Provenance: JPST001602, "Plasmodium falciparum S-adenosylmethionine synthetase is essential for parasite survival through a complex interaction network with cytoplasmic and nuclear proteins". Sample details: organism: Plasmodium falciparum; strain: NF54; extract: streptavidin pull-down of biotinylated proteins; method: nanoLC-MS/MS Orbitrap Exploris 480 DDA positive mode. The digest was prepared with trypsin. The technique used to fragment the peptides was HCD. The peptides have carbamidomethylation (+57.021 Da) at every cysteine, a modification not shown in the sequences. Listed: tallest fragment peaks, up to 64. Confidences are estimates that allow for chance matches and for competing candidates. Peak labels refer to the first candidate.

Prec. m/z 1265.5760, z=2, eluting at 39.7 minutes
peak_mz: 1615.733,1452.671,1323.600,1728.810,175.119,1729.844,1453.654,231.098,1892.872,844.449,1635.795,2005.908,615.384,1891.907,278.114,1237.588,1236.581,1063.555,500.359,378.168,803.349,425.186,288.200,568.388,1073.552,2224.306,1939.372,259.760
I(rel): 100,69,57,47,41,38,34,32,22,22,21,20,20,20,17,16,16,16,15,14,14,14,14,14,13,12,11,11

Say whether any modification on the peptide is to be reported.
Negative.

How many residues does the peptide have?
20 residues.

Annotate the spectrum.
y1 +R 175.119; y2 +I 288.200; y4 +VI 500.359; y5 +D 615.384; y7 +ND 844.449; y10 +YND 1236.581; y11 +S 1323.600; y12 +E 1452.671; y13 +Y 1615.733; y14 +I 1728.810; y15 +Y 1891.907; y16 +N 2005.908; b2 +TE 231.098; b3 +F 378.168; internal-NY 278.114; internal-FNY 425.186; y10 13C 1237.588

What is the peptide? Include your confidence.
{"TEFFNYIYESYNDNDDVIIR": "99%"}

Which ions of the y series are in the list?
y1, y2, y4, y5, y7, y10, y11, y12, y13, y14, y15 and y16.

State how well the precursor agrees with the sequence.
The calculated m/z equals 1265.5741; accordingly, the error equals +1.5 ppm.

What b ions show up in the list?
b2 and b3.